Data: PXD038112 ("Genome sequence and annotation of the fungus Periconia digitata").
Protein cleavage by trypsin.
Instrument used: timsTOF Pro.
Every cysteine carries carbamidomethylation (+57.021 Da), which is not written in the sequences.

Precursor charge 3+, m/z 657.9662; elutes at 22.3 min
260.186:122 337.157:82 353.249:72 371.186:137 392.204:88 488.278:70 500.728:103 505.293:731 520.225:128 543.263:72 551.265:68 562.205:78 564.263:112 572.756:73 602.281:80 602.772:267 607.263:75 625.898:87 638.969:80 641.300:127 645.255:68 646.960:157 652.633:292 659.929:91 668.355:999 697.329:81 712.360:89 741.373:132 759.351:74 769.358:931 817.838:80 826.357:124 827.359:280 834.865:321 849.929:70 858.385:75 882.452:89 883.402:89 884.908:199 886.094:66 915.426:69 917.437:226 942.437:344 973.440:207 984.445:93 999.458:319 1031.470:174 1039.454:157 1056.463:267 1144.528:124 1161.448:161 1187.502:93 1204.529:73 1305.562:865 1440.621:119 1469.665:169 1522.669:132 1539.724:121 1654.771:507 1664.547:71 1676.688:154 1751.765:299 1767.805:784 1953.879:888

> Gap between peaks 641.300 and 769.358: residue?
The match is glutamine (Q): gap 128.058, residue mass 128.059.

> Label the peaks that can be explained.
- int(HAQ), 337.16
- y5-17, 488.28
- y5, 505.29
- y10-17^2+, 520.23
- b11^2+, 572.76
- y11^2+, 602.28
- b6, 641.30
- y6, 668.36
- b7, 769.36
- y15-17^2+, 826.36
- y15^2+, 834.87
- y8, 942.44
- b9, 973.44
- y9, 999.46
- y10-17, 1039.45
- y10, 1056.46
- b11, 1144.53
- y14-17, 1522.67
- y14, 1539.72
- y16, 1767.81

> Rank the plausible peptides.
GFVEHAQFGGNCYGTSIK
Conf.: 99%

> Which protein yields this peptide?
Guanylate kinase (PDIGIT_LOCUS11848, A0A9W4UMJ0), residues 121 to 138.

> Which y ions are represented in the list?
y5, y6, y8, y9, y10, y11, y14, y15 and y16.

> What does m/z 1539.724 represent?
m/z 1539.724, ion y14, the last 14 residues (HAQFGGNCYGTSIK), charge 1+.